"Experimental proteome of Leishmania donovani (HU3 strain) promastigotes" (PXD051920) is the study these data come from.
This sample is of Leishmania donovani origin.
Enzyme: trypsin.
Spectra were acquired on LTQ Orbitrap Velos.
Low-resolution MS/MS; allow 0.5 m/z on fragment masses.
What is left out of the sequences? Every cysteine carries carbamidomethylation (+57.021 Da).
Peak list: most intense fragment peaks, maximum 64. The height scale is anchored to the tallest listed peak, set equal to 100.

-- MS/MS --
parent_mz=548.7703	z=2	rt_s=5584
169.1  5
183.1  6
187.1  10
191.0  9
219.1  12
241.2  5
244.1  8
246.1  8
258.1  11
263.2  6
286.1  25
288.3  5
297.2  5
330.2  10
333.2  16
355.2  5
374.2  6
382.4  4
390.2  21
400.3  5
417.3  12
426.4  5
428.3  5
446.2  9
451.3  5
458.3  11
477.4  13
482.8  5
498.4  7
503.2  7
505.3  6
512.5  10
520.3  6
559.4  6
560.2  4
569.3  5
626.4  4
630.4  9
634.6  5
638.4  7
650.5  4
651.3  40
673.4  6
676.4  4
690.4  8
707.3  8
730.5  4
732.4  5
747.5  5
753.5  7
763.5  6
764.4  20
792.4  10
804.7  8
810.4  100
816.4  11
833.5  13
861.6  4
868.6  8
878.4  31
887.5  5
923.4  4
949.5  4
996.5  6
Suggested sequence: SMNLNFGSAR, probability 99%
Monoisotopic mass: 1095.5131 Da; Error: +11.8 ppm; Share of listed intensity explained: 32%; Observed mass: 1095.526 Da
Fragment assignments: a2 at 191.0; b2 at 219.1; y2 at 246.1; b3 or y3 at 333.2; y4 at 390.2; b4-H2O at 428.3; b4 at 446.2; y9++ at 505.3; y5-NH3 at 520.3; b5 at 560.2; y6 at 651.3; b6-NH3 at 690.4; b6 at 707.3; y7 at 764.4; y8 at 878.4